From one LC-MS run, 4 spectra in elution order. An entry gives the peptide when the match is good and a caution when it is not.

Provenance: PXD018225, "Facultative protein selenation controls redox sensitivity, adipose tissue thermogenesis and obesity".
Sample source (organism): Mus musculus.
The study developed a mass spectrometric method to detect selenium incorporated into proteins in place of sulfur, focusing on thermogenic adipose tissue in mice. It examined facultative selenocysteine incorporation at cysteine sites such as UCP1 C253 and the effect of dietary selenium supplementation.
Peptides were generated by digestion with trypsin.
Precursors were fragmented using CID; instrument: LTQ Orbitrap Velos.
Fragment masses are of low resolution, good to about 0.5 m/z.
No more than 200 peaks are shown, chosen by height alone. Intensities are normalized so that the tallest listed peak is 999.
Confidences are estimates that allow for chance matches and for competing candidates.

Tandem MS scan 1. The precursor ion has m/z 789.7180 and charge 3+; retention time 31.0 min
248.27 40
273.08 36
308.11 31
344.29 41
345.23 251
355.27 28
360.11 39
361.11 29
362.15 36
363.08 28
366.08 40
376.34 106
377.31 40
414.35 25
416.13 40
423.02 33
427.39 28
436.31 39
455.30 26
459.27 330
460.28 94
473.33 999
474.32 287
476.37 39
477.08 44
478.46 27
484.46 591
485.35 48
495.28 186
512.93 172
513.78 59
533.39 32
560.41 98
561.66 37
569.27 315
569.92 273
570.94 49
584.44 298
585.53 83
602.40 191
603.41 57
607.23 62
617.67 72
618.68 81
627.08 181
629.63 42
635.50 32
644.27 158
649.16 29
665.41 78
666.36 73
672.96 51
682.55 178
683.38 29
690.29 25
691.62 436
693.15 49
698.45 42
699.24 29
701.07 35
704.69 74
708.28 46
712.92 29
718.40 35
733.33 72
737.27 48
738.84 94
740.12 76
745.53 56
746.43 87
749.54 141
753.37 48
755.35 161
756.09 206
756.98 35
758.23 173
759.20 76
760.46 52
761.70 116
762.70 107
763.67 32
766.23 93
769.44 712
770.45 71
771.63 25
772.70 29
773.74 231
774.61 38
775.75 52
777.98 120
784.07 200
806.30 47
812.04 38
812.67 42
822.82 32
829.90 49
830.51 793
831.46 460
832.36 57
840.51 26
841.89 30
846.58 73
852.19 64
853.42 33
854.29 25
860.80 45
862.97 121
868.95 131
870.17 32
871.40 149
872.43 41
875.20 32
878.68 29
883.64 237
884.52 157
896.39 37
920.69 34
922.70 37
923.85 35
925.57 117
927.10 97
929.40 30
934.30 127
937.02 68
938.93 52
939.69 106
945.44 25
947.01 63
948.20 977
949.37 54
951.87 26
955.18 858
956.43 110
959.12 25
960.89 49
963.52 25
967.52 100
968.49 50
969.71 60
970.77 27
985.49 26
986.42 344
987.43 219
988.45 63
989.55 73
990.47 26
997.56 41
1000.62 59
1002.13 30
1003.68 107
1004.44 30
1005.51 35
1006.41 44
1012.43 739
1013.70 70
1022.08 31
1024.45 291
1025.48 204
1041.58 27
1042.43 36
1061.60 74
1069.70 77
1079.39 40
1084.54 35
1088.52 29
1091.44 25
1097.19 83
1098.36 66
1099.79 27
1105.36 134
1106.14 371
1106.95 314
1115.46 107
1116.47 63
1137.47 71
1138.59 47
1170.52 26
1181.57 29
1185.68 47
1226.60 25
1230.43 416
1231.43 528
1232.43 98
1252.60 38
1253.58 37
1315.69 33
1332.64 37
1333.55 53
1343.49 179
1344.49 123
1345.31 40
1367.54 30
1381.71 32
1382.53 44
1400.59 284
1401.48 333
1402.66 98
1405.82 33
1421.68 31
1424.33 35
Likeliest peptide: [TMT6plex]-NN[Deamidated]GQNLDEDLGHC[Nethylmaleimide]EPK[TMT6plex]
Est. probability: 75%
Close rivals: [TMT6plex]-N[Deamidated]NGQNLDEDLGHC[Nethylmaleimide]EPK[TMT6plex] (prob. 20%)
Positional isomers that this scan does not fully resolve.
Matched peaks (top candidate): 376.34 y1 | 473.33 y2 | 602.40 y3 | 830.51 y4 | 967.52 y5 | 484.46 y5^2 | 1024.45 y6 | 512.93 y6^2 | 1137.47 y7 | 569.27 y7^2 | 1252.60 y8 | 627.08 y8^2 | 1381.71 y9 | 691.62 y9^2 | 955.18 y14^2 | 1012.43 y15^2 | 459.27 b2 | 644.27 b4 | 758.23 b5 | 871.40 b6 | 986.42 b7 | 1115.46 b8 | 1230.43 b9 | 1343.49 b10 | 1400.59 b11 | 769.44 b12^2 | 883.64 b13^2 | 948.20 b14^2 | 460.28 b2 13C | 474.32 y2 13C | 603.41 y3 13C | 759.20 b5 13C | 831.46 y4 13C | 872.43 b6 13C | 987.43 b7 13C | 1025.48 y6 13C | 1116.47 b8 13C | 1138.59 y7 13C | 1253.58 y8 13C | 1344.49 b10 13C

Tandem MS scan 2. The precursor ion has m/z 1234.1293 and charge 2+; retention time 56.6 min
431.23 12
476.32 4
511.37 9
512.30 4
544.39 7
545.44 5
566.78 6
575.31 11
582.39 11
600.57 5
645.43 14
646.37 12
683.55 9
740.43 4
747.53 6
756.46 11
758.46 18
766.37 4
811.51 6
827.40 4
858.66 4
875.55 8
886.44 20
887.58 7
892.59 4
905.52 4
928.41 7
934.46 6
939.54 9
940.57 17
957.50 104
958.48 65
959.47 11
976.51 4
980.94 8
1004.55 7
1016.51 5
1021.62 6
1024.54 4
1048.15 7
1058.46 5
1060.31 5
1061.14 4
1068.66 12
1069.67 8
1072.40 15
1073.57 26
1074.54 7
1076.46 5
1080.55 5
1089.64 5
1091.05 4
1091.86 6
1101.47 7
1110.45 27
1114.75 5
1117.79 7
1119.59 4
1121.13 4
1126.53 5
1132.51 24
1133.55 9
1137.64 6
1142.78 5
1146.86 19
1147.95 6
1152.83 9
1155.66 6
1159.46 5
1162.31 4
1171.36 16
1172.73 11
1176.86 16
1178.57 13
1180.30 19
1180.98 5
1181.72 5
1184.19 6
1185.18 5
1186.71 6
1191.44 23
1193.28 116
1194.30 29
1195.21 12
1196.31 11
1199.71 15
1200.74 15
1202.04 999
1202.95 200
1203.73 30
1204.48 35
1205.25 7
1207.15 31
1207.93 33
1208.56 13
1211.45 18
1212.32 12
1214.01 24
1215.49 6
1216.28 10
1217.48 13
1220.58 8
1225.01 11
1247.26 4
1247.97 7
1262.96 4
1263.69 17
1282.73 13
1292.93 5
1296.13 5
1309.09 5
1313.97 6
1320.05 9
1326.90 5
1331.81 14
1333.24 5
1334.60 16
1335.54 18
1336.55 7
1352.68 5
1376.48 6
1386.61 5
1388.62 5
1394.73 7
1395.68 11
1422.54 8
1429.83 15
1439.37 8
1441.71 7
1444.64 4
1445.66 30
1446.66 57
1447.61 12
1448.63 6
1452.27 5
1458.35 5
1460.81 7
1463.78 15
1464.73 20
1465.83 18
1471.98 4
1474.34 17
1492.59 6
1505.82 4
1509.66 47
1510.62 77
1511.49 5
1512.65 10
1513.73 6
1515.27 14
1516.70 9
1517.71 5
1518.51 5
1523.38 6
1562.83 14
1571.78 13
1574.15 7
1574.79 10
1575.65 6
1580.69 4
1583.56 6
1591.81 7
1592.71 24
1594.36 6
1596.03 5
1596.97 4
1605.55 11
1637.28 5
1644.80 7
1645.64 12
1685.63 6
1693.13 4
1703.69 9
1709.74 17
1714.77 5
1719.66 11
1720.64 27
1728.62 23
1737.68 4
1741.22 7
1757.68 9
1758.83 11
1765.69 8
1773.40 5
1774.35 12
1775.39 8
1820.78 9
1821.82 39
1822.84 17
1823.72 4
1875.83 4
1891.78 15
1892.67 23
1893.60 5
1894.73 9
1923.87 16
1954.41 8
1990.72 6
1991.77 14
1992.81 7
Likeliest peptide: [TMT6plex]-VM[Oxidation]VATQQEMMDAQLTLQQR selected as M+1
Est. probability: 50%
Close rivals: [TMT6plex]-VM[Oxidation]VATQQEMMDAQ[Deamidated]LTLQQR (prob. 30%); [TMT6plex]-VM[Oxidation]VATQQ[Deamidated]EMMDAQLTLQQR (prob. 5%)
Either deamidation, or the instrument picked a heavier isotope.
Matched peaks (top candidate): 886.44 y7 | 957.50 y8 | 1132.51 b8 | 1509.66 b11 | 1821.82 b14 | 1445.66 y12-18 | 1446.66 y12-17 | 887.58 y7 13C | 958.48 y8 13C | 1133.55 b8 13C | 1447.61 y12-17 13C | 1822.84 b14 13C

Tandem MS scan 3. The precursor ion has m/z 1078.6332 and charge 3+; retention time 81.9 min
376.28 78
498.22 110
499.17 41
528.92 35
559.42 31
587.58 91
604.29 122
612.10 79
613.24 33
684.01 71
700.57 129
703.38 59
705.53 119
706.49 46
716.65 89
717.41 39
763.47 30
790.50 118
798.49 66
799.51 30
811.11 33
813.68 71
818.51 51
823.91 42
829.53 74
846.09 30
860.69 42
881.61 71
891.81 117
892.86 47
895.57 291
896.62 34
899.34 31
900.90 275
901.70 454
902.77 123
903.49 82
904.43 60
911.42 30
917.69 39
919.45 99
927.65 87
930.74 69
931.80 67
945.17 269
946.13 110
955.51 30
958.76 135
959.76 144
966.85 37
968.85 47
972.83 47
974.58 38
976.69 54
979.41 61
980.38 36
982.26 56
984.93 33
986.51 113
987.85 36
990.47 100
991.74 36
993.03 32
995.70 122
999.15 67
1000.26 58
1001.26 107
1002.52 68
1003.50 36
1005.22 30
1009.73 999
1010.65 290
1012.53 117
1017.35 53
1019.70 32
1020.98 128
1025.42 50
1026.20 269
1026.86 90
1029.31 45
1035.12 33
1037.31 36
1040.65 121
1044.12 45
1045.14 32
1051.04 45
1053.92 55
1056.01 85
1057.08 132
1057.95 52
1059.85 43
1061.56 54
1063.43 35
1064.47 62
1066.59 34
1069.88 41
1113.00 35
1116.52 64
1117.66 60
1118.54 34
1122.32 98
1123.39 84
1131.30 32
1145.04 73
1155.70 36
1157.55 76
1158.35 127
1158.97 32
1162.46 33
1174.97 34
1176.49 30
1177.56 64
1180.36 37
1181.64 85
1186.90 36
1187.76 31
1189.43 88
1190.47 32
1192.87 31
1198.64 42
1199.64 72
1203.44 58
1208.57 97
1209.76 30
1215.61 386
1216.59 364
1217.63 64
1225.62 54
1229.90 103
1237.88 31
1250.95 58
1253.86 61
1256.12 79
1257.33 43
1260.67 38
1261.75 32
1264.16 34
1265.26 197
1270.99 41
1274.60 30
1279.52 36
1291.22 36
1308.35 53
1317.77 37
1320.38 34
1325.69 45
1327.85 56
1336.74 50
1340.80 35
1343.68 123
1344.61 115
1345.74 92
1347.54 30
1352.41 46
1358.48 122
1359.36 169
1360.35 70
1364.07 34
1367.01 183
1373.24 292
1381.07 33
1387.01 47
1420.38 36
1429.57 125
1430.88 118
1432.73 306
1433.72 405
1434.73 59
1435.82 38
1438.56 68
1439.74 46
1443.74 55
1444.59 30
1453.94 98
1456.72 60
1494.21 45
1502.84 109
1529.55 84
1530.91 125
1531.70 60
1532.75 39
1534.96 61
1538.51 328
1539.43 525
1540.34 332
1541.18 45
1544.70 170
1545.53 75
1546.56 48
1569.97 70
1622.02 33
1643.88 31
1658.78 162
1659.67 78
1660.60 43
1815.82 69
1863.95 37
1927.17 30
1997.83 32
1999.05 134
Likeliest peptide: [TMT6plex]-EK[TMT6plex]LC[Nethylmaleimide]FLDK[TMT6plex]VEPQATISEIK[TMT6plex] selected as M+1
Est. probability: 75%
Close rivals: [TMT6plex]-EK[TMT6plex]LC[Nethylmaleimide]FLDK[TMT6plex]VEPQ[Deamidated]ATISEIK[TMT6plex] (prob. 25%)
Either deamidation, or the instrument picked a heavier isotope.
Matched peaks (top candidate): 376.28 y1 | 705.53 y4 | 818.51 y5 | 919.45 y6 | 990.47 y7 | 1215.61 y9 | 1443.74 y11 | 900.90 y12^2 | 958.76 y13^2 | 716.65 b2 | 829.53 b3 | 1317.77 b6 | 1432.73 b7 | 895.57 b8^2 | 945.17 b9^2 | 1009.73 b10^2 | 1122.32 b12^2 | 1208.57 b14^2 | 1373.24 b17^2 | 1429.57 b18^2 | 1040.65 b4-17 | 706.49 y4 13C | 1216.59 y9 13C | 1444.59 y11 13C

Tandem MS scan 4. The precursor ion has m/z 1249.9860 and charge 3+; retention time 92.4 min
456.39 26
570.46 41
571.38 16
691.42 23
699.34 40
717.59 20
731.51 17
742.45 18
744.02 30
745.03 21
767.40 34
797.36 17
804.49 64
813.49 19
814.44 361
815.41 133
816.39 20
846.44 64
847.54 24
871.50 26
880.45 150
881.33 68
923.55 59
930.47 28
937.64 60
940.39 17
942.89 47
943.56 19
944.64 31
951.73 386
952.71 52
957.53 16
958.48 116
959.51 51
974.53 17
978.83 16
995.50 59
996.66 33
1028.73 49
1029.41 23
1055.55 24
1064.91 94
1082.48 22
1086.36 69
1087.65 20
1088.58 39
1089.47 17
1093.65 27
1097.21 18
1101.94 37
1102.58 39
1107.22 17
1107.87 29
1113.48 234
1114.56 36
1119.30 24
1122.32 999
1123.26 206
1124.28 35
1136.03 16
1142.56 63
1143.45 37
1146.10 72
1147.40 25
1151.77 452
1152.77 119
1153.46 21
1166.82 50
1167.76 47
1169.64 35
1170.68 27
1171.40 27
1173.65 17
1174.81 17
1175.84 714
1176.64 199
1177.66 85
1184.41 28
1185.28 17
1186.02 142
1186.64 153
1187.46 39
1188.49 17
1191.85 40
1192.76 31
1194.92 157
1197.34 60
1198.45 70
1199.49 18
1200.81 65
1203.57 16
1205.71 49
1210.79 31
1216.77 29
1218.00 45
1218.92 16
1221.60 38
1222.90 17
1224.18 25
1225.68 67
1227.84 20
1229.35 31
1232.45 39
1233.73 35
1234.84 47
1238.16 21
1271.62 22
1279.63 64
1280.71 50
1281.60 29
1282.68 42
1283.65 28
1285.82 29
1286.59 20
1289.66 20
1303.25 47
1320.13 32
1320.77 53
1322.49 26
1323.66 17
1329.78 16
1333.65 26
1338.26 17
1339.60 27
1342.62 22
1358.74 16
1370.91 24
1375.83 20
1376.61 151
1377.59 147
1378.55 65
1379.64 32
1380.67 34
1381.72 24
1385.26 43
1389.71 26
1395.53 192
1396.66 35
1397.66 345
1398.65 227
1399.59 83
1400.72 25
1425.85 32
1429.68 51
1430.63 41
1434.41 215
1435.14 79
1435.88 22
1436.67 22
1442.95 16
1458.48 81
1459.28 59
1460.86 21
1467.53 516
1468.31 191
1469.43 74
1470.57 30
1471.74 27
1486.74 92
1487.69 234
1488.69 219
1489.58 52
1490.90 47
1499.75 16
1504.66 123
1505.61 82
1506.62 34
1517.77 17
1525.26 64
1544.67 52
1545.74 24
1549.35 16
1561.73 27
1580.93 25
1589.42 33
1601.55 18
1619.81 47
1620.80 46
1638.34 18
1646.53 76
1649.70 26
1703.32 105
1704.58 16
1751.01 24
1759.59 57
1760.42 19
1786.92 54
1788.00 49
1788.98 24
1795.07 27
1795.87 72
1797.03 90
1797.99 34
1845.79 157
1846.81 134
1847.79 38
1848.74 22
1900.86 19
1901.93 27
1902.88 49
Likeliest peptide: [TMT6plex]-ILNEDGSPNLDFK[TMT6plex]PEDQPHFDIK[TMT6plex]DEF selected as M+1
Est. probability: 98%
Matched peaks: 767.40 y4 | 880.45 y5 | 995.50 y6 | 1142.56 y7 | 1279.63 y8 | 1376.61 y9 | 1504.66 y10 | 1619.81 y11 | 1845.79 y13 | 1175.84 y15^2 | 1395.53 y19^2 | 1467.53 y21^2 | 1703.32 y25^2 | 456.39 b2 | 699.34 b4 | 814.44 b5 | 871.50 b6 | 958.48 b7 | 1055.55 b8 | 1169.64 b9 | 1282.68 b10 | 1397.66 b11 | 1544.67 b12 | 1901.93 b13 | 951.73 b13^2 | 1064.91 b15^2 | 1122.32 b16^2 | 1186.02 b17^2 | 1434.41 b21^2 | 1151.77 b24^3 | 1194.92 b25^3 | 1486.74 y10-18 | 1487.69 y10-17 | 1380.67 b11-17 | 815.41 b5 13C | 881.33 y5 13C | 959.51 b7 13C | 996.66 y6 13C | 1143.45 y7 13C | 1170.68 b9 13C | 1280.71 y8 13C | 1283.65 b10 13C | 1377.59 y9 13C | 1381.72 b11-17 13C | 1398.65 b11 13C | 1488.69 y10-17 13C | 1505.61 y10 13C | 1545.74 b12 13C | 1620.80 y11 13C | 1846.81 y13 13C